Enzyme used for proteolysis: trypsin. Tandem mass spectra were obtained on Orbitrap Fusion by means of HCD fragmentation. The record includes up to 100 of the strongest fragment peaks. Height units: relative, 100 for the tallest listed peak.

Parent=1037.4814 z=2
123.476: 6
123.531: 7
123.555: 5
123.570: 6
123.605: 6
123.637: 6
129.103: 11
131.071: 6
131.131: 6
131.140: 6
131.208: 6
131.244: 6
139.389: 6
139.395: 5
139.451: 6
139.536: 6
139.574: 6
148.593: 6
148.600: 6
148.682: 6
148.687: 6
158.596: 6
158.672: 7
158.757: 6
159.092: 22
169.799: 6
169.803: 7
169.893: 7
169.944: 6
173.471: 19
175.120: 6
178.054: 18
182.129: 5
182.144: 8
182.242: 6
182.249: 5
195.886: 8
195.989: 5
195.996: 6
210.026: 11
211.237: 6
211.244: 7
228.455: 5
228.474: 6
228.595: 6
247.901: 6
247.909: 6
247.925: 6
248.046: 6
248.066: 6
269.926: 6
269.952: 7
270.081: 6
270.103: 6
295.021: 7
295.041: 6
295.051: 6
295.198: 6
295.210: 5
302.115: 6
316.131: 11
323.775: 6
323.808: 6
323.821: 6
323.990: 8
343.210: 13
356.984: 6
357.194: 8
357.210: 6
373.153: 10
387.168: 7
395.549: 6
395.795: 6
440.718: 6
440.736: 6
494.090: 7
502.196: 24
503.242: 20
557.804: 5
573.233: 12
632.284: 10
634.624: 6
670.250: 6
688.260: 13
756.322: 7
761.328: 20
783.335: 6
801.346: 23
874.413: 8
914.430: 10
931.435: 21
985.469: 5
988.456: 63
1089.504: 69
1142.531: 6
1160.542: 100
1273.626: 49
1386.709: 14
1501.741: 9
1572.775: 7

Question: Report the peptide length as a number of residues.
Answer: Number of residues: 19.

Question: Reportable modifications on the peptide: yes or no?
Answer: Reportable modification: yes; carbamidomethylation on C16.

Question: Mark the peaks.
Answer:
175.120: y1+
343.210: y3+
503.242: y4+
632.284: y5+
761.328: y6+
874.413: y7+
931.435: y8+
988.456: y9+
1089.504: y10+
1160.542: y11+
1273.626: y12+
1386.709: y13+
1501.741: y14+
1572.775: y15+
373.153: b3+
502.196: b4+
573.233: b5+
688.260: b6+
801.346: b7+
914.430: b8+
985.469: b9+
1142.531: y11-H2O+
670.250: b6-H2O+
783.335: b7-H2O+
302.115: int DW
316.131: int WE
387.168: int WEA
159.092: immonium W

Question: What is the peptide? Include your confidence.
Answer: ADWEADLLATGGIEEC(cam)PAR (99%)

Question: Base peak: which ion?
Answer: The peak at m/z 1160.542 belongs to y11+, i.e. the last 11 residues (ATGGIEECPAR), charge 1+.

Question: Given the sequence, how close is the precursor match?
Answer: The m/z should be 1037.4809 in theory, so the error is +0.4 ppm.